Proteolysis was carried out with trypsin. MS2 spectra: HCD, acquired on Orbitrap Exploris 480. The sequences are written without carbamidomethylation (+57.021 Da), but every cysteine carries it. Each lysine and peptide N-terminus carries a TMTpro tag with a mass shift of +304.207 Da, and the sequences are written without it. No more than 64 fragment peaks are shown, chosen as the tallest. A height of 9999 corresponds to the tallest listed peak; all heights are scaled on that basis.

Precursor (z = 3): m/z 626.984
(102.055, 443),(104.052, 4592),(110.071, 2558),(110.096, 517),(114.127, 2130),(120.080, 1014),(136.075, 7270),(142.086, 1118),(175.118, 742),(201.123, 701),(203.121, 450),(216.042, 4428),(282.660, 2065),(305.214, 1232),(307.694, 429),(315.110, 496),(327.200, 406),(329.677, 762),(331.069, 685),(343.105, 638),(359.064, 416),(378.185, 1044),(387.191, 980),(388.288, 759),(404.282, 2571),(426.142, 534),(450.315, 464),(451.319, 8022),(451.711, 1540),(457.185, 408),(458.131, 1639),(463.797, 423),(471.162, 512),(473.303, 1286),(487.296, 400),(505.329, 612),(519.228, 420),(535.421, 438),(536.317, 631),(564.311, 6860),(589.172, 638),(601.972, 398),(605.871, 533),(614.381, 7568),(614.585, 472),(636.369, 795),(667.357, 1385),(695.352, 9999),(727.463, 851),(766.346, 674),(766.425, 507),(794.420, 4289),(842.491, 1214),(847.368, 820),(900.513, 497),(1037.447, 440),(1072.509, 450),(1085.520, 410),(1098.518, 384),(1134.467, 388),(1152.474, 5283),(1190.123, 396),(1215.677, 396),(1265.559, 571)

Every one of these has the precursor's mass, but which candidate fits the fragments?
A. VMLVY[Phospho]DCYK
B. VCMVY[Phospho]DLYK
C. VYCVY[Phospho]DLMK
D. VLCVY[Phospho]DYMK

Best fit: B
Count the b and y ions that match: 5 for A, 13 for B, 2 for C and 2 for D.

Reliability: high, 99%
Peaks accounted for: 104.052: imm M, 136.075: imm Y, 216.042: imm Y(ph), 305.214: cleaved tag, 307.694: y2++, 315.110: internal VY[Phospho]-CO, 331.069: internal Y[Phospho]D-CO, 343.105: internal VY[Phospho], 359.064: internal Y[Phospho]D, 404.282: b1, 451.319: y1, 458.131: internal VY[Phospho]D, 536.317: a2, 564.311: b2, 589.172: internal MVY[Phospho]D, 614.381: y2, 667.357: a3, 695.352: b3, 727.463: y3, 766.425: a4, 794.420: b4, 842.491: y4, 1037.447: b5, 1085.520: y5, 1134.467: b6-H2O, 1152.474: b6, 1265.559: b7